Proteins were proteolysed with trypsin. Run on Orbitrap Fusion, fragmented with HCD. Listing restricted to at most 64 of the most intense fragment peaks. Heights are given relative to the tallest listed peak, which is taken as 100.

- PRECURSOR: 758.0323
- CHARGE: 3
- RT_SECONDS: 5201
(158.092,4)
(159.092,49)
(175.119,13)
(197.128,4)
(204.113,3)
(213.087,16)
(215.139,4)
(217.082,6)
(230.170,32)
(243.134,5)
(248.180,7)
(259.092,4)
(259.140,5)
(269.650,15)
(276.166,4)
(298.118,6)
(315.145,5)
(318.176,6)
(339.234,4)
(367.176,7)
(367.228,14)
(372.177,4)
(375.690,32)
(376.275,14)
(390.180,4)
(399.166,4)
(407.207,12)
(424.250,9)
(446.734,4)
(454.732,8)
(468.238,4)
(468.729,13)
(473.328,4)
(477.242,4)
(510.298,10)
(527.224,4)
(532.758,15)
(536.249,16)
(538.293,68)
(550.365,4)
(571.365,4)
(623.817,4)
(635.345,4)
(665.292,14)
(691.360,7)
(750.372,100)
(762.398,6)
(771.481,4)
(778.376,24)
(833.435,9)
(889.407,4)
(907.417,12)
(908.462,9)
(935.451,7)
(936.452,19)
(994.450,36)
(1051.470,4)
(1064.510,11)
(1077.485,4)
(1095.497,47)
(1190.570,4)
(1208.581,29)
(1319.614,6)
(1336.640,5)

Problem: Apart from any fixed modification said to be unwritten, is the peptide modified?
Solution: Yes. Modification list: a TMT 6/10/11-plex tag on the N-terminus.

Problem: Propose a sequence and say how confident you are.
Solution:
1. [+229.1629]-HGNPDWQLTSELEEMTR [confident]

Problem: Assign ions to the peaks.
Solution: 158.09 y(1)-NH3, 159.09 immonium W, 175.12 y(1), 197.13 int LT-H2O, 213.09 int PD, 215.14 int LT, 217.08 int SE, 230.17 intact tag, 243.13 int EL, 259.09 int EE, 259.14 y(2)-NH3, 269.65 b(3)²⁺, 276.17 y(2), 315.15 int WQ, 318.18 b(4)²⁺, 339.23 a(1), 367.18 b(5)-NH3²⁺, 367.23 b(1), 372.18 int ELE, 375.69 b(5)²⁺, 390.18 y(3)-NH3, 399.17 int PDW, 407.21 y(3), 424.25 b(2), 468.73 b(6)²⁺, 510.30 a(3), 527.22 int PDWQ, 532.76 b(7)²⁺, 536.25 y(4), 538.29 b(3), 635.35 b(4), 665.29 y(5), 750.37 b(5), 778.38 y(6), 889.41 y(7)-H2O, 907.42 y(7), 908.46 a(6), 936.45 b(6), 994.45 y(8), 1064.51 b(7), 1077.49 y(9)-H2O, 1095.50 y(9), 1190.57 y(10)-H2O, 1208.58 y(10), 1319.61 y(11)-NH3, 1336.64 y(11)

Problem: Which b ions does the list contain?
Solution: b1, b2, b3, b4, b5, b6 and b7.